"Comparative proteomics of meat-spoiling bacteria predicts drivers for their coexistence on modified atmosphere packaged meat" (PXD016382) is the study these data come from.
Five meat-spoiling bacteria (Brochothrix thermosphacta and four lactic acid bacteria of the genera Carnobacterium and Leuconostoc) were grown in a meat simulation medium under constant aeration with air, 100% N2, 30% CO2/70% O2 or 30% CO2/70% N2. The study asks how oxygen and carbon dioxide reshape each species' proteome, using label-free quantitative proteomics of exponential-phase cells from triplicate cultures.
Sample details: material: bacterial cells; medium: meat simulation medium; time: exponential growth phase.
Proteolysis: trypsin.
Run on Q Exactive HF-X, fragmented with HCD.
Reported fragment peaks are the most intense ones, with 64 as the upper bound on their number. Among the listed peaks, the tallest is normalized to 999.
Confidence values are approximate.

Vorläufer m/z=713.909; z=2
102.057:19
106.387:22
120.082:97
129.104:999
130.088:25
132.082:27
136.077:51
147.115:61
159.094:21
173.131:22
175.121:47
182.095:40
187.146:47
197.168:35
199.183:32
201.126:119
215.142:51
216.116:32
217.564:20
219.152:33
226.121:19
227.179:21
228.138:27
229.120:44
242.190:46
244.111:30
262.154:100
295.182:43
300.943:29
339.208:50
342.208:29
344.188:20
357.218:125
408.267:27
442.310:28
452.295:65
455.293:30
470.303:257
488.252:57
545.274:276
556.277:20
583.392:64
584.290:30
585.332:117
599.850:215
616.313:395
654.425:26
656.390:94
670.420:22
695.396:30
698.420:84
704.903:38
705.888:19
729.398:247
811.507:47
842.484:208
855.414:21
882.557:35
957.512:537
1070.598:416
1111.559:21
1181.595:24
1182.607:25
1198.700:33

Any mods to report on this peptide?
Nope.

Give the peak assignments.
y1 at 175.121 | y2 at 262.154 | y4 at 488.252 | y5 at 545.274 | y6 at 616.313 | y7 at 729.398 | y8 at 842.484 | y9 at 957.512 | y10 at 1070.598 | y11 at 1198.700 | y11^2 at 599.850 | y12^2 at 656.390 | b2 at 229.120 | b3 at 357.218 | b4 at 470.303 | b5 at 585.332 | b6 at 698.420 | b7 at 811.507 | b3-18 at 339.208 | b4-18 at 452.295 | a2 at 201.126 | a4 at 442.310 | a6 at 670.420 | precursor-18^2 at 704.903 | int. LI-28 at 199.183 | int. AGP at 226.121 | int. LI at 227.179 | int. LK at 242.190 | int. IDL at 342.208 | int. IDLI at 455.293 | Imm-E at 102.057

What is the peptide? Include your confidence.
DLKIDLIAGPESR, probability 0.99

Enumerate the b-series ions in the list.
b2, b3, b4, b5, b6 and b7.

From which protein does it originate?
Adenine phosphoribosyltransferase (apt, A0AB35FXU0, Leuconostoc gelidum), residues 48 to 60 (shared; other genes: 1).